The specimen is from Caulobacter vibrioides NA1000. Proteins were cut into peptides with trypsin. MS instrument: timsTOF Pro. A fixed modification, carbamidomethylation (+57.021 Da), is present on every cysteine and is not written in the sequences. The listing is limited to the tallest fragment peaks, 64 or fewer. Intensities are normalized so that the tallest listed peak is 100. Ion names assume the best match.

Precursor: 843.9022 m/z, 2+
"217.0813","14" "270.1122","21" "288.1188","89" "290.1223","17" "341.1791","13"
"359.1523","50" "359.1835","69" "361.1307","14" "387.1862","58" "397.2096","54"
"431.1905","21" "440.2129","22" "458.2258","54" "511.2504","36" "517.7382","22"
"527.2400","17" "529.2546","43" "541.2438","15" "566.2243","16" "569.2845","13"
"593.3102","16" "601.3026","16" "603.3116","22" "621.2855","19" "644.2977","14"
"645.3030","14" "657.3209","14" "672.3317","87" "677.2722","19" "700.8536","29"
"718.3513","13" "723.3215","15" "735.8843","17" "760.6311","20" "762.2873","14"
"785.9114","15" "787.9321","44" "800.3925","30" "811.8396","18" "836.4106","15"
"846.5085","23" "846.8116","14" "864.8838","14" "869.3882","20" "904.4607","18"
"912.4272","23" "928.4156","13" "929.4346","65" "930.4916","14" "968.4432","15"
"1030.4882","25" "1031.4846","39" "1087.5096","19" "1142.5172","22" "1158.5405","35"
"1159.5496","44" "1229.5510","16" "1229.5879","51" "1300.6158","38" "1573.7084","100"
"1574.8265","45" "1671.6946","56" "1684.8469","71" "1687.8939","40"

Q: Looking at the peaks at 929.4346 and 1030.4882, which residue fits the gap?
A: Subtraction gives 101.0536, which matches the residue mass of threonine (T) (101.0477).

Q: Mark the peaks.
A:
| m/z | ion |
|---|---|
| 217.0813 | b2 |
| 270.1122 | b3-18 |
| 288.1188 | b3 |
| 387.1862 | b4 |
| 397.2096 | y3 |
| 440.2129 | b5-18 |
| 458.2258 | b5 |
| 511.2504 | b6-18 |
| 529.2546 | b6 |
| 601.3026 | y5 |
| 657.3209 | b7 |
| 672.3317 | y6 |
| 800.3925 | y7 |
| 869.3882 | b9-18 |
| 929.4346 | y8 |
| 1030.4882 | y9 |
| 1158.5405 | y10 |
| 1159.5496 | y10 13C |
| 1229.5879 | y11 |
| 1300.6158 | y12 |

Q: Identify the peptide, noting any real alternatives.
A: TDAVAAQTEQAGFYSK
How sure: 0.99

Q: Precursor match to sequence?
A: Taking 843.9021 as the calculated m/z, the error equals +0.1 ppm.

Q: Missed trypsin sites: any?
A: It has none.

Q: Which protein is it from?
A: Uncharacterized protein (CCNA_00398, A0A0H3C6R0), residues 285 to 300.